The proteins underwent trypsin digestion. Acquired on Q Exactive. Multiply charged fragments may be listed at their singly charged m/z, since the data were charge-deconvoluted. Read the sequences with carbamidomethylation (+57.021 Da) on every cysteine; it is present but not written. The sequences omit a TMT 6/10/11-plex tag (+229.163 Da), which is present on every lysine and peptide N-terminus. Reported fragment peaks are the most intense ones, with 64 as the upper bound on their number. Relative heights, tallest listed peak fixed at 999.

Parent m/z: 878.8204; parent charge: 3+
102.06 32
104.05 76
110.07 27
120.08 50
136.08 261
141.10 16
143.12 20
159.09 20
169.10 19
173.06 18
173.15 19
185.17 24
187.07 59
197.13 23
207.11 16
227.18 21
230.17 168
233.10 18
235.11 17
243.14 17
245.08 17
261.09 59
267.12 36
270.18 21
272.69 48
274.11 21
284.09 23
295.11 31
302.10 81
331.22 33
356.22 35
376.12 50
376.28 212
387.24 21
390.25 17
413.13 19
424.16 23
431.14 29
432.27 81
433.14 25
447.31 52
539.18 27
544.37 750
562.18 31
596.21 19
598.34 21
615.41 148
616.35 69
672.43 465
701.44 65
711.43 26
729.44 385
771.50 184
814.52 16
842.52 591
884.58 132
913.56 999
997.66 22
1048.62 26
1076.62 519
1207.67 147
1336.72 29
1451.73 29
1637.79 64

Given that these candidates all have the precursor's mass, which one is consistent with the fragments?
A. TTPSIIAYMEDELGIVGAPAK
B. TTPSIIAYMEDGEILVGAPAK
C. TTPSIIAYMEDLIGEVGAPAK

Select B (TTPSIIAYMEDGEILVGAPAK). Matching the b and y ions to the spectrum gives 18 for A, 20 for B and 17 for C.

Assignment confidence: 99%
Peak labels: 102.06 -> immonium E, 104.05 -> immonium M, 136.08 -> immonium Y, 141.10 -> AP-CO internal, 169.10 -> AP internal, 173.06 -> DG internal, 187.07 -> GE internal, 207.11 -> AY-CO internal, 227.18 -> II internal, 230.17 -> whole tag, 233.10 -> ME-CO internal, 235.11 -> AY internal, 243.14 -> EI internal, 245.08 -> ED internal, 261.09 -> ME internal, 267.12 -> YM-CO internal, 270.18 -> LVG internal, 272.69 -> y3^2, 284.09 -> EDG-H2O internal, 295.11 -> YM internal, 302.10 -> EDG internal, 331.22 -> b1, 356.22 -> EIL internal, 376.12 -> MED internal, 376.28 -> y1, 424.16 -> YME internal, 431.14 -> EDGE internal, 432.27 -> b2, 433.14 -> MEDG internal, 447.31 -> y2, 539.18 -> YMED internal, 544.37 -> y3, 598.34 -> b4-H2O, 615.41 -> y4, 616.35 -> b4, 672.43 -> y5, 701.44 -> a5, 711.43 -> b5-H2O, 729.44 -> b5, 771.50 -> y6, 814.52 -> a6, 842.52 -> b6, 884.58 -> y7, 913.56 -> b7, 997.66 -> y8, 1048.62 -> a8, 1076.62 -> b8, 1207.67 -> b9, 1336.72 -> b10, 1451.73 -> b11, 1637.79 -> b13